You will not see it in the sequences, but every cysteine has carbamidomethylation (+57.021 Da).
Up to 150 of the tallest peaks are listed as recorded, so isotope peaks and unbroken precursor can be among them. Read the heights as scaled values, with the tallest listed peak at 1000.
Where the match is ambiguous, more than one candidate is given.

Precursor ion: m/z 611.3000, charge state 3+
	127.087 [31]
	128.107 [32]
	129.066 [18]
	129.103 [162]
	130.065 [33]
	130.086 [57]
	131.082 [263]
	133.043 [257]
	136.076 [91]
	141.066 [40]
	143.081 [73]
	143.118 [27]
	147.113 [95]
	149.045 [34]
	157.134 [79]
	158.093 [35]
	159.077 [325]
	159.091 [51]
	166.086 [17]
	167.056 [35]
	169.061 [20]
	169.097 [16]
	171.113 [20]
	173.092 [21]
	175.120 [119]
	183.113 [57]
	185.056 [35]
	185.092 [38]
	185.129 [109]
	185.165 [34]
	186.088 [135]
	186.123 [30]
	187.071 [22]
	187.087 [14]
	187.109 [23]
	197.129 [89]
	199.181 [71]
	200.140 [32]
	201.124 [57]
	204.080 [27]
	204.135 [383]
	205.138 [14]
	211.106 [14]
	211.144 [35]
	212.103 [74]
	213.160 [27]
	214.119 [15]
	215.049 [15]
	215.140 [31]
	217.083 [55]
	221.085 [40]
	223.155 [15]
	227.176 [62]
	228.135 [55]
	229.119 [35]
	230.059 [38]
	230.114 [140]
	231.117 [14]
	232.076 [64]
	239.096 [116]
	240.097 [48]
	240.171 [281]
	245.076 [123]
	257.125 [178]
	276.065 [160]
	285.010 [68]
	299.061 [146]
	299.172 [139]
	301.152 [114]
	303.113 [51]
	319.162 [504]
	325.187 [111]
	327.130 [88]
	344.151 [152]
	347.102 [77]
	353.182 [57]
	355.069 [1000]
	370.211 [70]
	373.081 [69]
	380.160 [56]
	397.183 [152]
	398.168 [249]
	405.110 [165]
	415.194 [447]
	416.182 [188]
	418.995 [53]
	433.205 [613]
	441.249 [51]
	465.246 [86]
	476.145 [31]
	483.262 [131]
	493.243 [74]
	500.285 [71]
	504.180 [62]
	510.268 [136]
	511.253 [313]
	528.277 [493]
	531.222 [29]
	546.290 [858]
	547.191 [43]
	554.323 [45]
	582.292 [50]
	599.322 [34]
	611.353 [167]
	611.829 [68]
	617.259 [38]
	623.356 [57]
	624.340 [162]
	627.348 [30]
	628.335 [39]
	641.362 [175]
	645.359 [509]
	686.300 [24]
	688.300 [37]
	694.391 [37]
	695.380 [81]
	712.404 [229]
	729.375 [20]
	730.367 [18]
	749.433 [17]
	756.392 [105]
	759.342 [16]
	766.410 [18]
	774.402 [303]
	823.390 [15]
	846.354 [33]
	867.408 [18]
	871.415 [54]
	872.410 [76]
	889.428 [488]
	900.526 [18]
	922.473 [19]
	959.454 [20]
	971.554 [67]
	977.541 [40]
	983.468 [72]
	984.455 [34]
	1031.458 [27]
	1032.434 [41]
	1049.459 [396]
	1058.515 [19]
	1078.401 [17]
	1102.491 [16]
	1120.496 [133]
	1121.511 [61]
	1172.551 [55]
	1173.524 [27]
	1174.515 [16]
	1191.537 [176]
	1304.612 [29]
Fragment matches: y5 (546.290); y4 (433.205); y6 (645.359); y3 (319.162); b6 (528.277); y8 (889.428); b5 (415.194); y9 (1049.459); y2 (204.135); b2 (159.077); b6-17 (511.253); y7 (774.402); a2 (131.082); immonium C(cam) (133.043); b5-17 (398.168); b8 (712.404); y4-17 (416.182); internal AAN (257.125); y11 (1191.537); b7 (641.362); internal CDE (405.110); y1-18 (129.103); b7-17 (624.340); internal CD (276.065); internal DEV (344.151); b5-18 (397.183); b3 (230.114); internal NAI (299.172); b6-18 (510.268); internal AN (186.088); y10 (1120.496); internal DE (245.076); y3-18 (301.152); internal AI (185.129); y7-18 (756.392); y1 (147.113); b4-17 (327.130); b8-17 (695.380); internal AI-28 (157.134); internal ACD (347.102); b3-18 (212.103); internal AA (143.081); a6 (500.285); internal II-28 (199.181); internal ANAI (370.211); internal AC (232.076); internal CDEV (504.180); internal II (227.176); y10 iso1 (1121.511); internal EV-28 (201.124); b7-18 (623.356); y1-17 (130.086); internal LN (228.135); internal DE-28 (217.083); y8-18 (871.415); internal AAC (303.113); y17^3 (582.292); y9-17 (1032.434); b2-18 (141.066); y6-17 (628.335); b8-18 (694.391); internal AN-28 (158.093); internal EV (229.119); internal VL-28 (185.165); internal LN-28 (200.140); internal ACDE (476.145); y2-18 (186.123); y12 (1304.612); internal VL (213.160); internal AC-28 (204.080); y11-18 (1173.524); y9-18 (1031.458); y2-17 (187.109); b9-17 (766.410); y10-18 (1102.491); y11-18 iso1 (1174.515); y2 iso1 (205.138); internal EV-18 (211.106); b3 iso1 (231.117)
Best hit: SAANAIIAACDEVLNN(+0.98)GK
Confidence in the match: 99%
Other contenders: -
Mods: deamidation on N16
Monoisotopic mass: 1830.8782 Da
Error: -0.0 ppm
Explained intensity: 72%
Cleavages seen: 16 of 17
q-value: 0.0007
Precursor neutral mass: 1830.878 Da
Order taken from the database: N4-A5

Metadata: The sample was taken from Enterobacter cloacae. Recorded for this sample: strain: ATCC 23355; material: cell lysate; extract: streptavidin enrichment of click-labelled proteins. Enzyme used for proteolysis: trypsin. Data were collected on Q Exactive Plus. The peak lists were processed by MaxQuant, which moves fragments of known charge to their 1+ m/z.